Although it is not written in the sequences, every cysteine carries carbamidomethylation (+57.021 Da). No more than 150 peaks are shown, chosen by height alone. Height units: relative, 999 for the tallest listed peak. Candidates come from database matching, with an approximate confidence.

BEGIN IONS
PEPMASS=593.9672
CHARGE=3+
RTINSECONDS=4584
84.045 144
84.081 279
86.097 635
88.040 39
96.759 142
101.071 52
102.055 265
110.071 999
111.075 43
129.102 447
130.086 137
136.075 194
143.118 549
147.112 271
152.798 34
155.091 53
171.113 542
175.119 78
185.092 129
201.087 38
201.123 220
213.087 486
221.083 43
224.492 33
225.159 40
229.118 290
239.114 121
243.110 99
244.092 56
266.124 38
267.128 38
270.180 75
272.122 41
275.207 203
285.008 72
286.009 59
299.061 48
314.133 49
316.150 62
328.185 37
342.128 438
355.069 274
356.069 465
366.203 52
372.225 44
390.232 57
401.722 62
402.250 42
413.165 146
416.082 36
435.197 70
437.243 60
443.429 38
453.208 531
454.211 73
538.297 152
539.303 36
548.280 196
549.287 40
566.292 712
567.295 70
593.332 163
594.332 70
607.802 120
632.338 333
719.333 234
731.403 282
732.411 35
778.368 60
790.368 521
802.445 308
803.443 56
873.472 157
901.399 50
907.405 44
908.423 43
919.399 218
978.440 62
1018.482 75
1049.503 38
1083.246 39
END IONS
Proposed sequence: HTDVIPDEAAVNQDKK (confidence 0.99)
Formula: C75H122N22O28 | Calculated mass: 1778.8799 Da | Cleavages seen: 11 of 15 | From protein: Calcium-transporting ATPase (TRIADDRAFT_28963, B3S4L8) | Measured neutral mass: 1778.880 Da | Order taken from the database: H1-T2, D3-V4, P6-D7, N12-Q13
Annotated peaks: 147.112 y1, 275.207 y2, 390.232 y3, 632.338 y5, 731.403 y6, 366.203 y6^2, 802.445 y7, 401.722 y7^2, 873.472 y8, 437.243 y8^2, 607.802 y11^2, 239.114 b2, 453.208 b4, 566.292 b5, 778.368 b7, 907.405 b8, 978.440 b9, 1049.503 b10, 129.102 y1-18, 130.086 y1-17, 372.225 y3-18, 435.197 b4-18, 548.280 b5-18, 538.297 a5, 185.092 internal-PD-28, 201.087 internal-EA, 213.087 internal-PD, 243.110 internal-NQ, 244.092 internal-QD, 272.122 internal-EAA, 316.150 internal-TDV, 328.185 internal-DVI, 342.128 internal-PDE, 413.165 internal-PDEA, 84.045 immonium E-18, 84.081 immonium K-17, 86.097 immonium L/I, 88.040 immonium D, 101.071 immonium Q, 102.055 immonium E, 110.071 immonium H, 111.075 immonium H 13C, 454.211 b4 13C, 539.303 a5 13C, 549.287 b5-18 13C, 567.295 b5 13C, 732.411 y6 13C, 803.443 y7 13C
Probably mixed in: AVVEASDDNIR/2 at m/z 594.80, with 171.113 b2, 175.119 y1, 270.180 b3, 719.333 y6, 790.368 y7, 1018.482 y9

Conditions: Biological source: Trichoplax sp. H2. Recorded for this sample: material: whole animals. Proteolytic enzyme: trypsin. MS/MS on Q Exactive, fragmentation by HCD.